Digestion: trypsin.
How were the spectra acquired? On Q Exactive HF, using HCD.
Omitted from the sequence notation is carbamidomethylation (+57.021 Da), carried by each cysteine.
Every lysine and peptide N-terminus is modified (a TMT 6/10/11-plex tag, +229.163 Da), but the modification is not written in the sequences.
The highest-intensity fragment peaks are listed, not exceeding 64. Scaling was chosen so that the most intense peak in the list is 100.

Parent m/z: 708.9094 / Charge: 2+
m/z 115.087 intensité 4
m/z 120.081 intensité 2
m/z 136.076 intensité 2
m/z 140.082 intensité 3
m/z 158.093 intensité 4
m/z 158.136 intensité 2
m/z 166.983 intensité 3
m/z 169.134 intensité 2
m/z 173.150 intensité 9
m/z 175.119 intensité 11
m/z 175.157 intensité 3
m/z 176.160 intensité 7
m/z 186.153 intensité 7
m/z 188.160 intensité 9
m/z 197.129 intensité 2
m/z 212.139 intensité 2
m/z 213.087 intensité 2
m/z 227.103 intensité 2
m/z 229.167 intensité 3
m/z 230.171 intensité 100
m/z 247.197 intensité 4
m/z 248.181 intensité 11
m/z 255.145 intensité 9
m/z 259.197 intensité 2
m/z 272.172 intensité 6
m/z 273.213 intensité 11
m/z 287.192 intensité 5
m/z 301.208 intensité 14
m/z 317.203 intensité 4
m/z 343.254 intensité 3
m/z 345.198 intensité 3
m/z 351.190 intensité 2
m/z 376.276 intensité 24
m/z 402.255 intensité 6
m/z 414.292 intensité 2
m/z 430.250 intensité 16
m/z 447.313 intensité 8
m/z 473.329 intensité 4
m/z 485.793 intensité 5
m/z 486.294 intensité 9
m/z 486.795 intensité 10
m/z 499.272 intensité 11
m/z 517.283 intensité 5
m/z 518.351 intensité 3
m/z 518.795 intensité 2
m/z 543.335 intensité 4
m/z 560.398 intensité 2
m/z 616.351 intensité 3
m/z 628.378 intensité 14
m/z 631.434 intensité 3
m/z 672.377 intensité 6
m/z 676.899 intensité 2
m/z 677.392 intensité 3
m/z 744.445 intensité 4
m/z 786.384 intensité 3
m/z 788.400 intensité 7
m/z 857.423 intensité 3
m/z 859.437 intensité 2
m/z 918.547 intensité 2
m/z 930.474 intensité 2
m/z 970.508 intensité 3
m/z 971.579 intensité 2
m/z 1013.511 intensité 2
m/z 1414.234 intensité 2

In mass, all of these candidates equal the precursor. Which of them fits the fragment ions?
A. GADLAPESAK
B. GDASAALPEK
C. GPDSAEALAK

Answer: C
Matched b and y ions per candidate: 4 for A, 2 for B and 10 for C.

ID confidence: near certain, 99%
Ions assigned: 376.28 y1, 447.31 y2, 560.40 y3, 631.43 y4, 918.55 y7, 287.19 b1, 499.27 b3, 786.38 b6, 857.42 b7, 970.51 b8, 259.20 a1, 230.17 whole tag